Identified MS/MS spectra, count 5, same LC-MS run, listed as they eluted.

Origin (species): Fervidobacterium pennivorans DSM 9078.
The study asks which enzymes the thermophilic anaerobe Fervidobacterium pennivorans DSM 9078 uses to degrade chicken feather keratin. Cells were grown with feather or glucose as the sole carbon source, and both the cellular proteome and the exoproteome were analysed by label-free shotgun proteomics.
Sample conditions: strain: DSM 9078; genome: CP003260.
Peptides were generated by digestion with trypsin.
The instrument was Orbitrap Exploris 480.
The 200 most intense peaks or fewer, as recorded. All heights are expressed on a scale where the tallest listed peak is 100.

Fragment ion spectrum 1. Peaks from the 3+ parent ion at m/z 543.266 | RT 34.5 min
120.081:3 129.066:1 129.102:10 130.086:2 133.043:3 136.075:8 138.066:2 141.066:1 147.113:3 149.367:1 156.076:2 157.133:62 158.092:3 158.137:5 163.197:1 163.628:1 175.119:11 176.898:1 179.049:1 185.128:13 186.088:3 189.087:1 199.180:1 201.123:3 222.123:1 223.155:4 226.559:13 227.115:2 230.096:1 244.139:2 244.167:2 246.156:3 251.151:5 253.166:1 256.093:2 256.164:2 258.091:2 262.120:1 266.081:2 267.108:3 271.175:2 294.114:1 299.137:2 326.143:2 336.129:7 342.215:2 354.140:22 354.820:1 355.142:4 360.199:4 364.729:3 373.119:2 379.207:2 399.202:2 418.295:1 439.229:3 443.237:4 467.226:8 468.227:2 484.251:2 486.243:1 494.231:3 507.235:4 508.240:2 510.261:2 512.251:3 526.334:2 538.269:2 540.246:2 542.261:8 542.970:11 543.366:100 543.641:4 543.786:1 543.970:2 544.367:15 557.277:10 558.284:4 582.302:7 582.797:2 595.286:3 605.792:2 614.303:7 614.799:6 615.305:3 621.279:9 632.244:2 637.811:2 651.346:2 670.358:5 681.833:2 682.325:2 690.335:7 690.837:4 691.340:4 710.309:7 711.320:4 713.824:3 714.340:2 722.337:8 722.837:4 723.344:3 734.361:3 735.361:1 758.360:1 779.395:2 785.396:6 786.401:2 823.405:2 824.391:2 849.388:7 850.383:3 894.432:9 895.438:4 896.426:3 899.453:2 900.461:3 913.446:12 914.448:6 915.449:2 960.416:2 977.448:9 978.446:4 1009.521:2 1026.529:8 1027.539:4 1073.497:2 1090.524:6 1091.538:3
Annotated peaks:
y1: 175.119
y2: 246.156
y3: 360.199
y4: 507.235
y5: 621.279
y6: 734.361
y7: 849.388
y8: 977.448
y9: 1090.524
y10²⁺: 614.303
y12²⁺: 722.337
b2: 185.128
b6: 651.346
b8: 894.432
y1-NH3: 158.092
y4-CH4SO: 443.237
y5-CH4SO: 557.277
y7-CH4SO: 785.396
y8-CH4SO: 913.446
y8-NH3: 960.416
y9-CH4SO: 1026.529
y9-NH3: 1073.497
y10-CH4SO²⁺: 582.302
y10-NH3²⁺: 605.792
y12-CH4SO²⁺: 690.335
y12-NH3²⁺: 713.824
a2: 157.133
a3: 244.167
internal NA: 186.088
internal IS: 201.123
internal HL-CO: 223.155
internal HL: 251.151
internal EH: 267.108
internal SEH-H2O: 336.129
internal SEH: 354.140
internal HLQ: 379.207
internal ISEH: 467.226
a2 13C: 158.137
internal SEH 13C: 355.142
internal ISEH 13C: 468.227
y4 13C: 508.240
y5-CH4SO 13C: 558.284
y10²⁺ 13C: 614.799
y10²⁺ 13C2: 615.305
y12-CH4SO²⁺ 13C: 690.837
y12-CH4SO²⁺ 13C2: 691.340
y12²⁺ 13C: 722.837
y12²⁺ 13C2: 723.344
y6 13C: 735.361
y7-CH4SO 13C: 786.401
b8 13C: 895.438
y8-CH4SO 13C: 914.448
y8-CH4SO 13C2: 915.449
y8 13C: 978.446
y9-CH4SO 13C: 1027.539
First choice: AISEHLQDLNM(ox)NAR 99%
Modified residues: oxidation on M11

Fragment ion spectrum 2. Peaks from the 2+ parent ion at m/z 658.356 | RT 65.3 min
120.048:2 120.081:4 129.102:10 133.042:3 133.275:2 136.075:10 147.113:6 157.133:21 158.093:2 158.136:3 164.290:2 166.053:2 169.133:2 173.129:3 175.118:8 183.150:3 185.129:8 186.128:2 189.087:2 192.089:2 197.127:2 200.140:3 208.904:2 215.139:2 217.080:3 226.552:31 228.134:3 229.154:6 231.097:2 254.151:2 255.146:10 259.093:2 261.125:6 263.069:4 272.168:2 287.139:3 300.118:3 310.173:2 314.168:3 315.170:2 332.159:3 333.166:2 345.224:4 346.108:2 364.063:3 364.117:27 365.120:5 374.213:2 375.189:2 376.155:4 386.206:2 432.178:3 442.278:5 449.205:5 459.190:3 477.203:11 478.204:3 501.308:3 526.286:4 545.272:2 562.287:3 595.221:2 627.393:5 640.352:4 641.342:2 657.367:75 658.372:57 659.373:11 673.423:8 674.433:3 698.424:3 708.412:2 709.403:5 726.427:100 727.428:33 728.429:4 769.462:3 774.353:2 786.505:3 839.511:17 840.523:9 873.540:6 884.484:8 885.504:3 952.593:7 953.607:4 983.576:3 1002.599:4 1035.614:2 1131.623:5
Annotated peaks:
y1: 175.118
y3: 345.224
y5: 501.308
y7: 726.427
y8: 839.511
y9: 952.593
b2: 217.080
b3: 364.117
b4: 477.203
y1-NH3: 158.093
y7-NH3: 709.403
b3-CH4SO: 300.118
b3-H2O: 346.108
b4-H2O: 459.190
b5-CH4SO: 526.286
a2: 189.087
a4: 449.205
internal M(ox)L: 261.125
internal DM(ox): 263.069
internal M(ox)LL: 374.213
internal DM(ox)L: 376.155
b3 13C: 365.120
b4 13C: 478.204
y7 13C: 727.428
y7 13C2: 728.429
First choice: TDM(ox)LLPQGVGLR 99%
Modified residues: oxidation on M3

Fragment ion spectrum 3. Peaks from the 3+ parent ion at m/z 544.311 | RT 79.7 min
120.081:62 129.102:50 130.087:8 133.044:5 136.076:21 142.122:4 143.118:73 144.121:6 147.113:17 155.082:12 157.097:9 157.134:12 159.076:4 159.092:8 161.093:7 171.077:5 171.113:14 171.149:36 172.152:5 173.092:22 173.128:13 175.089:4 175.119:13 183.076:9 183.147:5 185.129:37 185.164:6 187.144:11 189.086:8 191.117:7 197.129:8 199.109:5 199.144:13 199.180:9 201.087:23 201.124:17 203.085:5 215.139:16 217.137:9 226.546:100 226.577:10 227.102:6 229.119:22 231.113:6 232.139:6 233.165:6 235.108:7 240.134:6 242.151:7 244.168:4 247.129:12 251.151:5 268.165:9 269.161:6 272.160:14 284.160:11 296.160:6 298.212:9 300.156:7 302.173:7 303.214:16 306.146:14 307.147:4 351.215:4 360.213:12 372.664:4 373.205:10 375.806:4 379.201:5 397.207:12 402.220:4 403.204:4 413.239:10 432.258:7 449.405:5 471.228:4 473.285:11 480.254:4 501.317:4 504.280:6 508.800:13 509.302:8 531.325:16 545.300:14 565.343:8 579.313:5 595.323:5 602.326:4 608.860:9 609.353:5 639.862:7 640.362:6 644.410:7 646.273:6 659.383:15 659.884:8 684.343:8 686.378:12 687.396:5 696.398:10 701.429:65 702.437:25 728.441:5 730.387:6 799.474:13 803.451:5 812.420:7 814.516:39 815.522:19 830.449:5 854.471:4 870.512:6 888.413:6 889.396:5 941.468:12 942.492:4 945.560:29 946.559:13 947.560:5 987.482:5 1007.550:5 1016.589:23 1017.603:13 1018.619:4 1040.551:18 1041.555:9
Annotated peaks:
y1: 175.119
y2: 303.214
y3: 432.258
y4: 531.325
y5: 644.410
y6: 701.429
y6²⁺: 351.215
y7: 814.516
y8: 945.560
y8²⁺: 473.285
y9: 1016.589
y9²⁺: 508.800
y10²⁺: 565.343
y11²⁺: 608.860
y12²⁺: 659.383
b2: 201.087
b7: 686.378
b2-H2O: 183.076
b3-H2O: 296.160
b4-H2O: 397.207
a2: 173.092
internal SLA: 272.160
internal ITS-H2O: 284.160
internal ITS: 302.173
internal SLAM: 403.204
y9²⁺ 13C: 509.302
y12²⁺ 13C: 659.884
y6 13C: 702.437
y7 13C: 815.522
y8 13C: 946.559
y8 13C2: 947.560
First choice: EAITSLAMLGIVEKR 99%
Modified residues: none

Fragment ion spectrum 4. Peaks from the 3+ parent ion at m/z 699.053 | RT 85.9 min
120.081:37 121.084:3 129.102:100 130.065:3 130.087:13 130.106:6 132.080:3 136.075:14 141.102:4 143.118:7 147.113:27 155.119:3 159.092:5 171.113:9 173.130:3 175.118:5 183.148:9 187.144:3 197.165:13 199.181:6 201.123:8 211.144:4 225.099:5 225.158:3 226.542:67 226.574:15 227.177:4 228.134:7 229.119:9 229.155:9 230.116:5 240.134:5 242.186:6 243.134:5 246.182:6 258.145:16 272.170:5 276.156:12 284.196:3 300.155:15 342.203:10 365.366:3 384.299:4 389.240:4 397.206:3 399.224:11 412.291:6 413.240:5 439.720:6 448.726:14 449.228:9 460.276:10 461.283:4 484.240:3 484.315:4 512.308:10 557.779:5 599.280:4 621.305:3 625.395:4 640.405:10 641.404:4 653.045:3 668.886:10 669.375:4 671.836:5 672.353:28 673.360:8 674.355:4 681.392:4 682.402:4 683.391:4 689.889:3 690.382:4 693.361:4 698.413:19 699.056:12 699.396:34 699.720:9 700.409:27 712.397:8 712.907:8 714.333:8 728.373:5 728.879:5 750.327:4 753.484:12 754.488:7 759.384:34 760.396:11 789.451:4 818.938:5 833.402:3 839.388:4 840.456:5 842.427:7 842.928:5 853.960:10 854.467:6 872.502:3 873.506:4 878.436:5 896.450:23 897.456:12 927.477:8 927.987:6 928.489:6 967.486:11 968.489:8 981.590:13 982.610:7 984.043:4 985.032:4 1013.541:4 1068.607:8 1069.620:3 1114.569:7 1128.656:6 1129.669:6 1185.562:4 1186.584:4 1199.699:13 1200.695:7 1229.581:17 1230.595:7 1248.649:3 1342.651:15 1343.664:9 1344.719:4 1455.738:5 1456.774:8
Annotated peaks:
y1: 147.113
y2: 276.156
y3: 389.240
y4: 460.276
y6: 672.353
y7: 759.384
y8: 896.450
y8²⁺: 448.726
y9: 967.486
y9²⁺: 484.240
y10: 1114.569
y10²⁺: 557.779
y11: 1229.581
y12: 1342.651
y12²⁺: 671.836
y13: 1455.738
y13²⁺: 728.373
y15²⁺: 842.427
y17²⁺: 927.477
y18²⁺: 984.043
b2: 242.186
b4: 412.291
b6: 640.405
b7: 753.484
b9: 981.590
b10: 1128.656
b11: 1199.699
b12²⁺: 668.886
b13²⁺: 712.397
b16²⁺: 853.960
y1-H2O: 129.102
y1-NH3: 130.087
y2-H2O: 258.145
y2-NH3²⁺: 130.065
y8-H2O: 878.436
y8-H2O²⁺: 439.720
b2-NH3: 225.158
b3-H2O²⁺: 141.102
a4: 384.299
precursor³⁺: 699.056
internal LG-CO: 143.118
internal LG: 171.113
internal II-CO: 199.181
internal EV-CO: 201.123
internal HS: 225.099
internal II: 227.177
internal EV: 229.119
internal IE: 243.134
internal LGI: 284.196
internal GIE: 300.155
internal IEV: 342.203
internal PDAL: 397.206
internal GIEV: 399.224
internal LGIE: 413.240
imm(F): 120.081
imm(F) 13C: 121.084
y1-H2O 13C: 130.106
y8²⁺ 13C: 449.228
y4 13C: 461.283
b6 13C: 641.404
y6 13C: 673.360
y13²⁺ 13C: 728.879
b7 13C: 754.488
y15²⁺ 13C: 842.928
b16²⁺ 13C: 854.467
y8 13C: 897.456
y17²⁺ 13C: 927.987
y17²⁺ 13C2: 928.489
y9 13C: 968.489
b10 13C: 1129.669
b11 13C: 1200.695
y11 13C: 1230.595
y12 13C: 1343.664
First choice: KLGIEVIIDFAHSPDALEK 99%
Modified residues: none

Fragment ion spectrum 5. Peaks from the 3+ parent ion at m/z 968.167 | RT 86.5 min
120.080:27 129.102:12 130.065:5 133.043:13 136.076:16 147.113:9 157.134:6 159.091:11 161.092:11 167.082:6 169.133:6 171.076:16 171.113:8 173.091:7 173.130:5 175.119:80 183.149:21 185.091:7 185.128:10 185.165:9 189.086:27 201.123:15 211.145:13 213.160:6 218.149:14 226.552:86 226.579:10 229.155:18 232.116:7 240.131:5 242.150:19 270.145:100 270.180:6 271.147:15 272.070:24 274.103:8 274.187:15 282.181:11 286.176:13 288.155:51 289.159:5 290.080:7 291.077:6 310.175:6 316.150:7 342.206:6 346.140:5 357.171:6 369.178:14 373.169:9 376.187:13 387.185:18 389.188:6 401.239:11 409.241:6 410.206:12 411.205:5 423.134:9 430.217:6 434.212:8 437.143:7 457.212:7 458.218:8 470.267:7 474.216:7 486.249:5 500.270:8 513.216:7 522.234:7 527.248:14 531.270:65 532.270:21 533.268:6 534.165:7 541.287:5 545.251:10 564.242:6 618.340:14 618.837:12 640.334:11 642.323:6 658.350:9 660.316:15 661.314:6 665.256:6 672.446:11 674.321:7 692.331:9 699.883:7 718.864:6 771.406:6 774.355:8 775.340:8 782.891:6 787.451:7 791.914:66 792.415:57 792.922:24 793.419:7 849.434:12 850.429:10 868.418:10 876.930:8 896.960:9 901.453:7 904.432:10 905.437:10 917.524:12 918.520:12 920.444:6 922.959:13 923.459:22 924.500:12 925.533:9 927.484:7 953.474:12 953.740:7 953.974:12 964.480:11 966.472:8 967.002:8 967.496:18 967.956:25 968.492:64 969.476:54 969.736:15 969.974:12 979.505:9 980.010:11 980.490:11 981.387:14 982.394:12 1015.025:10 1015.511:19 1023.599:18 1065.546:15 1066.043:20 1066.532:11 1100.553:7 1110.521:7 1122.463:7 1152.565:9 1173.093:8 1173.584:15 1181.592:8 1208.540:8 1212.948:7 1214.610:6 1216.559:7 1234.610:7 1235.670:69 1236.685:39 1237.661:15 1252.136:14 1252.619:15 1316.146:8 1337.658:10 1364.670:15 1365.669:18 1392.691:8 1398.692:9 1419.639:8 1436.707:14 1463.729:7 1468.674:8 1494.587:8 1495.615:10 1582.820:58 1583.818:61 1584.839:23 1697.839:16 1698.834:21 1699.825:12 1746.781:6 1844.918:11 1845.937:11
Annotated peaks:
y1: 147.113
y2: 218.149
y6: 672.446
y9: 1023.599
y11: 1235.670
y11²⁺: 618.340
y12²⁺: 699.883
y14: 1582.820
y14²⁺: 791.914
y15: 1697.839
y15²⁺: 849.434
y16: 1844.918
y16²⁺: 922.959
y17²⁺: 979.505
y18²⁺: 1015.025
y19²⁺: 1065.546
b2: 189.086
b3: 288.155
b4: 401.239
y1-H2O: 129.102
y2-NH3: 201.123
b2-H2O: 171.076
b3-H2O: 270.145
b5-H2O: 470.267
b10-H2O: 927.484
a2: 161.092
internal SAD: 274.103
internal TAL: 286.176
internal DVT: 316.150
internal SADV: 373.169
internal LFD: 376.187
internal LSAD: 387.185
internal PDVHD: 564.242
internal PDVHDK: 692.331
imm(F): 120.080
imm(Y): 136.076
b3-H2O 13C: 271.147
b3 13C: 289.159
y11²⁺ 13C: 618.837
y14²⁺ 13C: 792.415
y14²⁺ 13C2: 792.922
y14²⁺ 13C3: 793.419
y16²⁺ 13C: 923.459
y17²⁺ 13C: 980.010
y19²⁺ 13C: 1066.043
y14 13C: 1583.818
y15 13C: 1698.834
y15 13C2: 1699.825
First choice: STVLSADVTALFDPSYPDVHDKLNVAK 99%
Modified residues: none